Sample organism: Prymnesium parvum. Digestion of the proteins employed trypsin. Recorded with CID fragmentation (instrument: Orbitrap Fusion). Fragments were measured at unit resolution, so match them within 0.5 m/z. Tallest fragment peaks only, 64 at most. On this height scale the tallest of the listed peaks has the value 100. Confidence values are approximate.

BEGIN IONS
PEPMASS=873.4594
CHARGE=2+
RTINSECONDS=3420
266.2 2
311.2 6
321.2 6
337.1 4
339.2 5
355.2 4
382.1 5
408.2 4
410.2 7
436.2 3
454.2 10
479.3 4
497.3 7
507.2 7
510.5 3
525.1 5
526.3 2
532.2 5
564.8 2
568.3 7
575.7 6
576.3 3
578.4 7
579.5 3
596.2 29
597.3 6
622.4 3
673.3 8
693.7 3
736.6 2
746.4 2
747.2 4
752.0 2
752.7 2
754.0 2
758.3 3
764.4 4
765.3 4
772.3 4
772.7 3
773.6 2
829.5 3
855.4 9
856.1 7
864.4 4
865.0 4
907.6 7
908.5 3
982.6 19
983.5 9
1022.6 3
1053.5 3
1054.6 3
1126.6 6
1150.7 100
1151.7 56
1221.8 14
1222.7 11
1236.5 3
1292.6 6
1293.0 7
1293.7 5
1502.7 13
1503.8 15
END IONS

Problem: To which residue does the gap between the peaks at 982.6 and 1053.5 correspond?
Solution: The gap amounts to 70.9; the matching residue is alanine (A) at residue mass 71.0.

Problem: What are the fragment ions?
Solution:
a3 311.2
b3-H2O 321.2
b3 339.2
y3-H2O 355.2
b4-H2O 436.2
b4 454.2
a5 497.3
b5-H2O 507.2
b5 525.1
b5 isotope 526.3
a6 568.3
y10 2+ 575.7
b6-H2O 578.4
b6-H2O isotope 579.5
b6 596.2
b6 isotope 597.3
y5 673.3
b8-H2O 746.4
b8-NH3 747.2
y14 2+ 754.0
b8 764.4
y6 772.3
p-H2O 2+ 864.4
y8 982.6
y8 isotope 983.5
y9 1053.5
y10 1150.7
y10 isotope 1151.7
y11 1221.8
y11 isotope 1222.7
b12 1236.5
y12 1292.6
b14 1502.7

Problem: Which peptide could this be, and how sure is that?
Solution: [-17.0265]-QKVDAAPAPIVYHEPK
Estimated confidence: high, 99%

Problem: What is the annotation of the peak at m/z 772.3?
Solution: The signal at m/z 772.3 corresponds to y6, namely the last 6 residues (VYHEPK), charge 1+.

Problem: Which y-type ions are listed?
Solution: y5, y6, y8, y9, y10, y11, y12 and y14.

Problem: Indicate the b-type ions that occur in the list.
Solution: b3, b4, b5, b6, b8, b12 and b14.